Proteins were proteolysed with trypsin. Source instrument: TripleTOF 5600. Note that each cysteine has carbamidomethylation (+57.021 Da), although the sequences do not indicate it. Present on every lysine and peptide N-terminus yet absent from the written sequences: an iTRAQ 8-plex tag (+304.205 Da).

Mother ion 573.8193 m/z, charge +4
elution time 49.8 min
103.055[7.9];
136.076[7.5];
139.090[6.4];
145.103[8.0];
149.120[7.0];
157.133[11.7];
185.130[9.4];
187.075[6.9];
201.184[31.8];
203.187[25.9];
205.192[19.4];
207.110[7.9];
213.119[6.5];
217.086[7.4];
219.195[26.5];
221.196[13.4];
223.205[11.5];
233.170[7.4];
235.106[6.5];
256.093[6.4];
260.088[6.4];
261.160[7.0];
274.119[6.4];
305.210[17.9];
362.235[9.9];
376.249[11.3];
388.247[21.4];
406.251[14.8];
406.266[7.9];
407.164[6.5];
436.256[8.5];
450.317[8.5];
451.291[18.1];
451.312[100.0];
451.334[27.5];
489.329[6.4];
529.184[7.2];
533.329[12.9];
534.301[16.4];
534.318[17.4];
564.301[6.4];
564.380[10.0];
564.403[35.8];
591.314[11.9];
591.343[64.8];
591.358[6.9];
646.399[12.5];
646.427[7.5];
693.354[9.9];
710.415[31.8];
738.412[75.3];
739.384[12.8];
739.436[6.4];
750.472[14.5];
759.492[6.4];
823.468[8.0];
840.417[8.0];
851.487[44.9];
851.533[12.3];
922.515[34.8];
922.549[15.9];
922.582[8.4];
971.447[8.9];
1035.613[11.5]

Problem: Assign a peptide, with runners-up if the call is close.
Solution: TQGFLALFSGDTGEIK
ID confidence: high

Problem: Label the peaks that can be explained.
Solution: [(260.088, "int SGD"), (406.266, "b1+"), (451.312, "y1+"), (534.318, "b2+"), (564.403, "y2+"), (591.343, "b3+"), (710.415, "a4+"), (738.412, "b4+"), (750.472, "y4+"), (851.487, "b5+"), (922.515, "b6+"), (1035.613, "b7+")]

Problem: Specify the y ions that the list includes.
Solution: y1, y2 and y4.

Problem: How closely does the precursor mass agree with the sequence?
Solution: Calc. m/z 573.8228, error -6.2 ppm.

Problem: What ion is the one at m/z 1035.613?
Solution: At m/z 1035.613: b7+, corresponding to the first 7 residues (TQGFLAL), charge 1+.